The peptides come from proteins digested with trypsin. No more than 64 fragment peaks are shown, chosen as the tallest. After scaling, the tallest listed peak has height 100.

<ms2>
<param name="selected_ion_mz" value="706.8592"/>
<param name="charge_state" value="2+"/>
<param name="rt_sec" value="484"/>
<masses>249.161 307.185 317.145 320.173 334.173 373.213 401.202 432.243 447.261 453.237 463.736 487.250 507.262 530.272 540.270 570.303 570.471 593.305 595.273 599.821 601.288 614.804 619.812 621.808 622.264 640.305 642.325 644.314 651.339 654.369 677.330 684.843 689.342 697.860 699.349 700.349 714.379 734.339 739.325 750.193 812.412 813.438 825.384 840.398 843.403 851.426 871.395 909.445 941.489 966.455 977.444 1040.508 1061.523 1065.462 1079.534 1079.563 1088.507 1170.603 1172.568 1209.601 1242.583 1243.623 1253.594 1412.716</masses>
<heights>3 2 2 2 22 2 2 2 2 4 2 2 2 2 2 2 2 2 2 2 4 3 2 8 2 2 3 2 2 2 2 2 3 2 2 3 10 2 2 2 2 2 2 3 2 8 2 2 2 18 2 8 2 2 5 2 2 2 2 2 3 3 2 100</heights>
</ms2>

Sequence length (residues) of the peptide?
Residues: 11.

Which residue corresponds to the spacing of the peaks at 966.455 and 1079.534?
The spacing comes out at 113.079. That corresponds to leucine or isoleucine (L/I), residue mass 113.084.

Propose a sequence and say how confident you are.
#1 [+57.0215]-IYLDHLNNPEK [85%]

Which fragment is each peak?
{"373.213": "y3", "487.250": "y4", "601.288": "y5", "714.379": "y6", "851.426": "y7", "966.455": "y8", "1079.534": "y9", "540.270": "y9++", "1242.583": "y10", "621.808": "y10++", "334.173": "b2", "447.261": "b3", "699.349": "b5", "812.412": "b6", "463.736": "b7++", "1040.508": "b8", "1061.523": "y9-H2O", "909.445": "b7-NH3", "697.860": "p-H2O++"}

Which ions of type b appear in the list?
b2, b3, b5, b6, b7 and b8.